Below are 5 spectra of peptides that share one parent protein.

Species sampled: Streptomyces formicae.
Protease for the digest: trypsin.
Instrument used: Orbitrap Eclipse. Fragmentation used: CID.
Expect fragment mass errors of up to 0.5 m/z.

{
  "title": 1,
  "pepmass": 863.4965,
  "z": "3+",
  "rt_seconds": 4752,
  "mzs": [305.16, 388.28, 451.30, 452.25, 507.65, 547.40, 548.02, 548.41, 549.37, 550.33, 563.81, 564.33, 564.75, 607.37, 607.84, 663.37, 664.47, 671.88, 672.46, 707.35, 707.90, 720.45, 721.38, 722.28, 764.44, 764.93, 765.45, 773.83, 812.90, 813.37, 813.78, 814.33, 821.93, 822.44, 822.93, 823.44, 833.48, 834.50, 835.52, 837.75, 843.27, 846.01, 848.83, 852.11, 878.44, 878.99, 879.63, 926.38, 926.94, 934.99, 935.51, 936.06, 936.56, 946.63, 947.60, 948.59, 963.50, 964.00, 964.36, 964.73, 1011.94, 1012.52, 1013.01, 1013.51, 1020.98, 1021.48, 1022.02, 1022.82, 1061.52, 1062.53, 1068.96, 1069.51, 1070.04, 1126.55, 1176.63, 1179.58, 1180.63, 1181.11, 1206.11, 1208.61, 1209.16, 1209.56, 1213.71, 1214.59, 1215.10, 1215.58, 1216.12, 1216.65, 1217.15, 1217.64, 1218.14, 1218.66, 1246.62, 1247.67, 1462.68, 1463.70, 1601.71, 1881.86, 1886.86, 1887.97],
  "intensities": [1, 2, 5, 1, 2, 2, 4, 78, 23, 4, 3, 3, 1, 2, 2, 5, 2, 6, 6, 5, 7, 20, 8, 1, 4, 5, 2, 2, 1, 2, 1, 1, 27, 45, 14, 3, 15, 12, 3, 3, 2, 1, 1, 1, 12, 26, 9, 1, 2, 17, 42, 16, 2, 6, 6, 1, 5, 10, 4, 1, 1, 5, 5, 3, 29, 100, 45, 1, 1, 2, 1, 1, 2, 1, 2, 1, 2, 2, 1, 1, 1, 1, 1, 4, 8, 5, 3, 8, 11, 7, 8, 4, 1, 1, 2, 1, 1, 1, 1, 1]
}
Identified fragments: 451.30 is y(1); 548.41 is y(2); 663.37 is y(3); 720.45 is y(4); 833.48 is y(5); 946.63 is y(6); 563.81 is b(4)++; 671.88 is b(6)++; 764.44 is b(8)++; 822.44 is b(9)++; 878.44 is b(10)++; 935.51 is b(11)++; 964.00 is b(12)++; 1021.48 is b(13)++; 549.37 is y(2) iso1; 664.47 is y(3) iso1; 721.38 is y(4) iso1
Suggested sequence: (+304.21)-FK(+304.21)EISEANDILGDPK(+304.21)
Probability correct: 0.99

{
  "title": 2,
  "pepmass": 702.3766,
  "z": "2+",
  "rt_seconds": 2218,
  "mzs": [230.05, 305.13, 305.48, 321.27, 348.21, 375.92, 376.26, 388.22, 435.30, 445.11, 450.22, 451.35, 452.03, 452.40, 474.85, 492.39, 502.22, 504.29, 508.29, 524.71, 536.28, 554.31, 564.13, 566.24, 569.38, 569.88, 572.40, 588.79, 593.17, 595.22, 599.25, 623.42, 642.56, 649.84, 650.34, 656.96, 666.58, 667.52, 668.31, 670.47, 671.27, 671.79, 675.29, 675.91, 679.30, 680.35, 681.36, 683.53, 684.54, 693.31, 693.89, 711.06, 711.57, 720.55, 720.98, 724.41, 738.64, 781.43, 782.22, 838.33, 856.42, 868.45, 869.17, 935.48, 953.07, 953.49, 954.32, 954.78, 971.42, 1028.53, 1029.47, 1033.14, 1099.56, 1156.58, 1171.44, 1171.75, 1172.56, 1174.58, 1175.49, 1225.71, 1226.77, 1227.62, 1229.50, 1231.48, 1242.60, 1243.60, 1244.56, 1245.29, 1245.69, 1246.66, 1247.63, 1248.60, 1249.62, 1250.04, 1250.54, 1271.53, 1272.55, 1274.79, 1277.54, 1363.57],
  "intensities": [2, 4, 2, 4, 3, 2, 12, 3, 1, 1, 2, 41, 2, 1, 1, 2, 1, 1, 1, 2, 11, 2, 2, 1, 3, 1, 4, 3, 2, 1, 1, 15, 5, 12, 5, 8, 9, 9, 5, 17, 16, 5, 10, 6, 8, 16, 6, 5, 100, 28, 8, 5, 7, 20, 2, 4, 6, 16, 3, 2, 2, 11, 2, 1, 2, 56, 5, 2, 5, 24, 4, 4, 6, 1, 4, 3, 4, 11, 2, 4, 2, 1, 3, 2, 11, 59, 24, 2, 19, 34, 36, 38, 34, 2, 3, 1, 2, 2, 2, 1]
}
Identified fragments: 451.35 is y(1); 724.41 is y(4); 868.45 is y(6); 1028.53 is y(7); 376.26 is b(1); 536.28 is b(2); 680.35 is b(4); 953.49 is b(7); 348.21 is a(1); 623.42 is y(3) or b(3); 781.43 is y(5) or b(5); 693.31 is p-H2O++; 681.36 is b(4) iso1; 954.32 is b(7) iso1; 1029.47 is y(7) iso1
Suggested sequence: (+304.21)-AC(+57.02)SGTGDK(+304.21)
Probability correct: 0.99

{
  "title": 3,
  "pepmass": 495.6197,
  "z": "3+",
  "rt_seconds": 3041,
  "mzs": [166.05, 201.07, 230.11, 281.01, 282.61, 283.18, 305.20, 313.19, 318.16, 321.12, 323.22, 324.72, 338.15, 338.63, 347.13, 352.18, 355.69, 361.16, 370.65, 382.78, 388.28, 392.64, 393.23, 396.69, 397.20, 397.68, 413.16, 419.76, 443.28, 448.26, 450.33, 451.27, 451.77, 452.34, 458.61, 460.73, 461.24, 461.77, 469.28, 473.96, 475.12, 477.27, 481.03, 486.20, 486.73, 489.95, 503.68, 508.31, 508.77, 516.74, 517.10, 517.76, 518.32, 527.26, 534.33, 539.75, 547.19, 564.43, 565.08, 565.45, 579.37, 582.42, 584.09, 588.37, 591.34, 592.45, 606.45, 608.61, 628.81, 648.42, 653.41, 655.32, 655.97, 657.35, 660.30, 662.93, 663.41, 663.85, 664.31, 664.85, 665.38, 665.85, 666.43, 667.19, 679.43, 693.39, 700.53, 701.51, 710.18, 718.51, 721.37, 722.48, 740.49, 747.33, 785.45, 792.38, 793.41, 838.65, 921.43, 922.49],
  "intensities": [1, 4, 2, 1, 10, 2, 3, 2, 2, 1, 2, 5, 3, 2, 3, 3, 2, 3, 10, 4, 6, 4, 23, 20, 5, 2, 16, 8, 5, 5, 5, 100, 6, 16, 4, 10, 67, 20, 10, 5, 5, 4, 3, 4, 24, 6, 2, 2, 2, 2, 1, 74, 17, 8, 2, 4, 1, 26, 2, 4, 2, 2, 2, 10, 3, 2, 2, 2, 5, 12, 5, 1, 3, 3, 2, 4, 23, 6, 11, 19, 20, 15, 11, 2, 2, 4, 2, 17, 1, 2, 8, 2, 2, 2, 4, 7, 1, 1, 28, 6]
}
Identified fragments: 451.27 is y(1); 564.43 is y(2); 282.61 is y(2)++; 693.39 is y(3); 382.78 is y(4)++; 721.37 is b(4); 792.38 is b(5); 396.69 is b(5)++; 921.43 is b(6); 461.24 is b(6)++; 517.76 is b(7)++; 722.48 is b(4) iso1; 793.41 is b(5) iso1; 922.49 is b(6) iso1
Suggested sequence: (+304.21)-DATEAEIK(+304.21)
Probability correct: 0.99

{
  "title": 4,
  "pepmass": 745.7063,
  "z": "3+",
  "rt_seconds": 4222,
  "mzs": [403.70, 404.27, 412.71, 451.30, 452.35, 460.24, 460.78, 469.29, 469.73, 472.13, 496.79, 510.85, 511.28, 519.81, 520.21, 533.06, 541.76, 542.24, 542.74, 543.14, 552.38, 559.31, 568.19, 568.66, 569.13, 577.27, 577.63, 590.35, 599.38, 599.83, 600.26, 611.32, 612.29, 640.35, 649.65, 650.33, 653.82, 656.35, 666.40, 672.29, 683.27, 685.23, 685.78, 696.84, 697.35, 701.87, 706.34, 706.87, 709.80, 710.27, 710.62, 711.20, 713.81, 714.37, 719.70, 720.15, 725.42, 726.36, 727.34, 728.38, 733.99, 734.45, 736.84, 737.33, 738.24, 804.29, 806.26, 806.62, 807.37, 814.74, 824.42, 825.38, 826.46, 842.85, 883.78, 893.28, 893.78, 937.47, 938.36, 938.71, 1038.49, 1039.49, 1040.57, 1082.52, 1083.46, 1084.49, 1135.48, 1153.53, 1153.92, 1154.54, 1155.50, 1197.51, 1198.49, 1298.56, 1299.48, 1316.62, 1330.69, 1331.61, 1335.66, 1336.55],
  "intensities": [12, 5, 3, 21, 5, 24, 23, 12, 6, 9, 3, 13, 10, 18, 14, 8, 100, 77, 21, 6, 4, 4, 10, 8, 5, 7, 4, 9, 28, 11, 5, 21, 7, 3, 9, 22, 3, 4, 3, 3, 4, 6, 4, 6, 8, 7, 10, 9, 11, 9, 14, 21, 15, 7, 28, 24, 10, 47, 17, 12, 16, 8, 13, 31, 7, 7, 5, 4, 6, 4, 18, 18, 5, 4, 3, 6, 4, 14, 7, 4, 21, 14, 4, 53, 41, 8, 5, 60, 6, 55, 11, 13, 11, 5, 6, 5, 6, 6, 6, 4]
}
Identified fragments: 451.30 is y(1); 611.32 is y(2); 726.36 is y(3); 825.38 is y(4); 1082.52 is y(6); 541.76 is y(6)++; 1197.51 is y(7); 599.38 is y(7)++; 1298.56 is y(8); 649.65 is y(8)++; 590.35 is b(5); 737.33 is b(6); 824.42 is b(7); 469.29 is b(8)++; 1038.49 is b(9); 519.81 is b(9)++; 1153.53 is b(10); 577.27 is b(10)++; 460.24 is b(8)-H2O++; 510.85 is b(9)-H2O++; 937.47 is b(8) or y(15)++; 452.35 is y(1) iso1; 612.29 is y(2) iso1; 727.34 is y(3) iso1; 738.24 is b(6) iso1; 826.46 is y(4) iso1; 1039.49 is b(9) iso1; 1083.46 is y(6) iso1; 1198.49 is y(7) iso1
Suggested sequence: (+304.21)-GGGGGFSLTDPC(+57.02)VDC(+57.02)K(+304.21)
Probability correct: 0.99

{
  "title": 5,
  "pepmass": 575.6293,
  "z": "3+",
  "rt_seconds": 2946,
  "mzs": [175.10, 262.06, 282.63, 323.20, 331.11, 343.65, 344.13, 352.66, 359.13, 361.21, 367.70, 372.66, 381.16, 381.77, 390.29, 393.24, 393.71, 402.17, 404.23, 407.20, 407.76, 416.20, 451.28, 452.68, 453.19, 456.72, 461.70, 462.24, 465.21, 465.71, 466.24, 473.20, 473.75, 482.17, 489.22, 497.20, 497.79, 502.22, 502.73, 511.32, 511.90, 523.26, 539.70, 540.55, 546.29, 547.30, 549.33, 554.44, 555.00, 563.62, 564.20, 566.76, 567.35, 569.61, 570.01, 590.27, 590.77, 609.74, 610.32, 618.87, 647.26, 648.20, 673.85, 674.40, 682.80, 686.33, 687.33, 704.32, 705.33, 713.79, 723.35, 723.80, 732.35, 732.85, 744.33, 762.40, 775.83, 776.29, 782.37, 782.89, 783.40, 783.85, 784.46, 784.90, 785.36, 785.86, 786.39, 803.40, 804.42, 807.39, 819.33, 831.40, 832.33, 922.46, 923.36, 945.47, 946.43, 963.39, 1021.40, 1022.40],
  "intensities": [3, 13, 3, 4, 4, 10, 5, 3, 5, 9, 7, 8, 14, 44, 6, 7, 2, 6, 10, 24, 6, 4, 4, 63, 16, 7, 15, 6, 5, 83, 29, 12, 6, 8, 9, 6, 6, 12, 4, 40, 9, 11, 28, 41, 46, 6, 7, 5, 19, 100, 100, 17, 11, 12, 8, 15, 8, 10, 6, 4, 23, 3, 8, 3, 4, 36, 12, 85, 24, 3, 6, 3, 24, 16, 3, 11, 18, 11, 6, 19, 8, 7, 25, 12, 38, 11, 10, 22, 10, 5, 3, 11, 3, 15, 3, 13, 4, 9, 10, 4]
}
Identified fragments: 175.10 is y(1); 262.06 is y(2); 361.21 is y(3); 489.22 is y(4); 546.29 is y(5); 647.26 is y(6); 704.32 is y(7); 352.66 is y(7)++; 803.40 is y(8); 402.17 is y(8)++; 963.39 is y(9); 482.17 is y(9)++; 404.23 is b(1); 564.20 is b(2); 762.40 is b(4); 381.77 is b(4)++; 922.46 is b(5); 1021.40 is b(6); 511.32 is b(6)++; 539.70 is b(7)++; 590.27 is b(8)++; 618.87 is b(9)++; 682.80 is b(10)++; 732.35 is b(11)++; 775.83 is b(12)++; 945.47 is y(9)-H2O; 744.33 is b(4)-H2O; 502.22 is b(6)-H2O++; 609.74 is b(9)-H2O++; 569.61 is p-H2O+++; 547.30 is y(5) iso1; 648.20 is y(6) iso1; 705.33 is y(7) iso1; 804.42 is y(8) iso1; 923.36 is b(5) iso1; 1022.40 is b(6) iso1
Suggested sequence: (+304.21)-VC(+57.02)PTC(+57.02)VGTGQVSR
Probability correct: 0.99

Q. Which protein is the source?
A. Chaperone protein DnaJ (dnaJ, A0A291QCA4).

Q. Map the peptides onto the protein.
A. DATEAEIK (20-27), FKEISEANDILGDPK (52-66), ACSGTGDK (179-186), VCPTCVGTGQVSR (192-204), GGGGGFSLTDPCVDCK (205-220).

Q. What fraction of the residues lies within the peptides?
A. The covered part amounts to 60 of 397 residues (15%).